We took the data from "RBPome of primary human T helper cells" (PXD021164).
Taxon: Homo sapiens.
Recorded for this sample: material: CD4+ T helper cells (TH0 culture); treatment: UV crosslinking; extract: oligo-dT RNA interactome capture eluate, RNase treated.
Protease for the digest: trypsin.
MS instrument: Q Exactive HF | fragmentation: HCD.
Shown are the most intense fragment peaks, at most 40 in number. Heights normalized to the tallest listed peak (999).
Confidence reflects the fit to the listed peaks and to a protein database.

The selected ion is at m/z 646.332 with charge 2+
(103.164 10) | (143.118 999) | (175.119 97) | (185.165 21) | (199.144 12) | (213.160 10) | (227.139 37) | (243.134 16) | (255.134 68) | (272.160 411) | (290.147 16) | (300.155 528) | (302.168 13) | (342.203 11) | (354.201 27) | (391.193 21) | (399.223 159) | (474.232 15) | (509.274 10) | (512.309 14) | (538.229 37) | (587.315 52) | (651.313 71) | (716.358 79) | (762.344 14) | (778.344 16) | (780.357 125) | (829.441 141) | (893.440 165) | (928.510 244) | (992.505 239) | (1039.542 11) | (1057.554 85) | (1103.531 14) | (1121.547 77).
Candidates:
- (+57.02)-IEVIEIM(+15.99)TDR [85%]
Intensity explained: 95%
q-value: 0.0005
Observed mass: 1290.649 Da
Explained peaks:
175.12	y1
290.15	y2
391.19	y3
538.23	y4
651.31	y5
780.36	y6
893.44	y7
992.51	y8
1121.55	y9
300.16	b2
399.22	b3
512.31	b4
474.23	y4-CH4SO
587.32	y5-CH4SO
716.36	y6-CH4SO
762.34	y6-H2O
829.44	y7-CH4SO
928.51	y8-CH4SO
1057.55	y9-CH4SO
1103.53	y9-H2O
143.12	a1
272.16	a2
185.17	internal VI-CO
213.16	internal VI
243.13	internal IE
342.20	internal EVI